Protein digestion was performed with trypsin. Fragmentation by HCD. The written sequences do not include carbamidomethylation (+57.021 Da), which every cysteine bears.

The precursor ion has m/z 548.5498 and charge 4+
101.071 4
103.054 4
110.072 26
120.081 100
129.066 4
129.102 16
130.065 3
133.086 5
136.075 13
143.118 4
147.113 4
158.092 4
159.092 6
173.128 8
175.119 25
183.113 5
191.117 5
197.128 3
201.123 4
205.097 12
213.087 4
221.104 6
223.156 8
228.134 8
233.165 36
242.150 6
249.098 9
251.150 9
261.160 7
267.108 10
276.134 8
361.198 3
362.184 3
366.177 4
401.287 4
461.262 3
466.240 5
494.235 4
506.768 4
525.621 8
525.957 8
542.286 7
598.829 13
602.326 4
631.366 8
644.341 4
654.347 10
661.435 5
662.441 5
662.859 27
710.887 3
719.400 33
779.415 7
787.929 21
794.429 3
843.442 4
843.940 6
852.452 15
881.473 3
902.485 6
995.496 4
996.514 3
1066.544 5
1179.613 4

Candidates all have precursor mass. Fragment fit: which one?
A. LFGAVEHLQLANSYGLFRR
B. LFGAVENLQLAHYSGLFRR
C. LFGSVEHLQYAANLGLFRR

Choice A, LFGAVEHLQLANSYGLFRR. Match counts for b and y ions: 11 for A, 6 for B and 3 for C.

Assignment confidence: high, 99%
Peak identities:
immonium F: 120.081
a(2)+: 233.165
y(12)++: 719.400
y(11)++: 662.859
immonium H: 110.072
y(1)+: 175.119
y(13)++: 787.929
y(14)++: 852.452
y(10)++: 598.829
immonium Y: 136.075
internal FG: 205.097
y(11)-NH3++: 654.347
internal EH: 267.108
internal HL: 251.150
internal EH-H2O: 249.098
y(13)+++ isotope: 525.957
internal GAV: 228.134
internal FGA: 276.134
y(5)-NH3+: 631.366
internal HL-CO: 223.156
y(13)+++: 525.621
b(2)+: 261.160
y(9)++: 542.286
y(13)-NH3++: 779.415
internal LQ: 242.150
y(14)-NH3++: 843.940
y(9)-NH3+: 1066.544
y(17)+++: 644.341
y(14)-H2O++: 843.442
y(8)++: 506.768
y(10)-NH3+: 1179.613
internal VEH: 366.177
immonium Q: 101.071
y(8)-NH3+: 995.496
internal GA: 129.066
y(1)-NH3+: 158.092
y(6)-NH3+: 794.429
y(12)-NH3++: 710.887
y(3)-NH3+: 461.262